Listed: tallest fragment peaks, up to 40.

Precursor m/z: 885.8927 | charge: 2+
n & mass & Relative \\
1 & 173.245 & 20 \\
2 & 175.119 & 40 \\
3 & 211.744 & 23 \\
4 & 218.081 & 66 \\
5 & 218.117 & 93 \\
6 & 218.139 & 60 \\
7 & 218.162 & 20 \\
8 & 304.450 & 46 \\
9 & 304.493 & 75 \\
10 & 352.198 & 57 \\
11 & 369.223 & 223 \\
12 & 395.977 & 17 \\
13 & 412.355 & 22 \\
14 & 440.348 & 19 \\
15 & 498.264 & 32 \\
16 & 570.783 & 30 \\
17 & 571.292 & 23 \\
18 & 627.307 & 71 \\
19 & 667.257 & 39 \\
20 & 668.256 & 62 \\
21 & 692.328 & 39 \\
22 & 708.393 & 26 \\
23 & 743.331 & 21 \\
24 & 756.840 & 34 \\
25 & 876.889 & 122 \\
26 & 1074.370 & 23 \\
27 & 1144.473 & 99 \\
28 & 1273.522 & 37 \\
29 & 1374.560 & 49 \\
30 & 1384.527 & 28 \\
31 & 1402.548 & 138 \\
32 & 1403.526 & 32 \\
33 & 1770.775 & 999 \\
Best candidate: EEENEIREDEEPPR [0.99]
Modifications: none
Molecular formula: C71H111N21O32
Error: +0.3 ppm
Explained intensity: 74%
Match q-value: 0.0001
Source protein: E3 ubiquitin-protein ligase ZFP91 (ZFP91, Q96JP5)
Observed mass: 1769.771 Da
Interpreted peaks: {"y1": 175.119, "y3-17": 352.198, "y3": 369.223, "y4": 498.264, "y9^2": 570.783, "y5": 627.307, "y11^2": 692.328, "y12^2": 756.840, "precursor-18^2": 876.889, "b9": 1144.473, "b10": 1273.522, "a11": 1374.560, "b11-18": 1384.527, "b11": 1402.548, "precursor": 1770.775}

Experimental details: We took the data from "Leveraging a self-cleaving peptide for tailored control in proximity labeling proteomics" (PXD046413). Origin (species): Homo sapiens. Experimental condition: material: cells; extract: streptavidin pull-down of biotinylated proteins. Proteins were cut into peptides with trypsin. Data were collected on Q Exactive HF. Peaks come from MaxQuant's processed lists, in which most multiply charged fragments are given as 1+.